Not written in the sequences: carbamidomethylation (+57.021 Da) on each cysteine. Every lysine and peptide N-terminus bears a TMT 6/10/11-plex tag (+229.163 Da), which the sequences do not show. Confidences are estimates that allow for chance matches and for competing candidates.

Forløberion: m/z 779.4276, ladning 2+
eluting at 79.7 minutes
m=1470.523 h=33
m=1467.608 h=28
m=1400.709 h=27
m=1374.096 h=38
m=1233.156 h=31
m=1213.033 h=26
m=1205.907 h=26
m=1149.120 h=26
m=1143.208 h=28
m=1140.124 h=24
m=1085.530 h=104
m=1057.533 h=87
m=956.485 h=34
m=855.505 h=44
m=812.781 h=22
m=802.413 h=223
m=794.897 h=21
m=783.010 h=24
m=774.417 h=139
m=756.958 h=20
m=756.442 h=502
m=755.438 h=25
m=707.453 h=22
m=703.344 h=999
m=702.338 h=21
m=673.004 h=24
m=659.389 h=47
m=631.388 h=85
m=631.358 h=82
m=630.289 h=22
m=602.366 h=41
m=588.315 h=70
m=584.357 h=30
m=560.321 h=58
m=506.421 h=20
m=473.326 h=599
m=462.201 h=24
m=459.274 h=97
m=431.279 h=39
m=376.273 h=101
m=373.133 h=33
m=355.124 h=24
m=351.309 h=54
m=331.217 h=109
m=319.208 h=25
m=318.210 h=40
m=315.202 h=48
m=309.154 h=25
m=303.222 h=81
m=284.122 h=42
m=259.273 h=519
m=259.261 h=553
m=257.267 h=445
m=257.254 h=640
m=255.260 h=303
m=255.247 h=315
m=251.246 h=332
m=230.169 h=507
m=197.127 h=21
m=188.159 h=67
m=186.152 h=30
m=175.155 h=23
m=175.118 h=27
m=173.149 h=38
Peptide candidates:
1. TQEDVPGEPK (very strong, 99%)
Mods: only the fixed ones
Monoisotopic mass: 1556.8452 Da
Mass error: -2.9 ppm
Explained intensity: 49%
Backbone bonds with an ion: 9 of 9
Source protein: protein-tyrosine-phosphatase (MGAL_10B075682, A0A8B6HHH4)
Measured neutral mass: 1556.841 Da
Identified fragments:
b4: 703.344
y2: 473.326
intact tag: 230.169
y5: 756.442
b5: 802.413
a5: 774.417
b1: 331.217
b8: 1085.530
y1: 376.273
b2: 459.274
a8: 1057.533
a1: 303.222
b3: 588.315
a3: 560.321
y4: 659.389
y6: 855.505
int(PGE): 284.122
y3: 602.366
a2: 431.279
b7: 956.485
int(QED): 373.133
y3-H2O: 584.357
int(QED-H2O): 355.124

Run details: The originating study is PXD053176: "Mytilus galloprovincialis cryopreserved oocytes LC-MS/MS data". Biological source: Mytilus galloprovincialis. Recorded for this sample: material: oocytes; multiplexed conditions: seawater control, DMSO 1.5 M, ethylene glycol 1.5 M, each cryoprotectant with flash freezing or monitored slow freezing; fraction: 1. Cleaved with trypsin. Instrument used: LTQ Orbitrap Elite.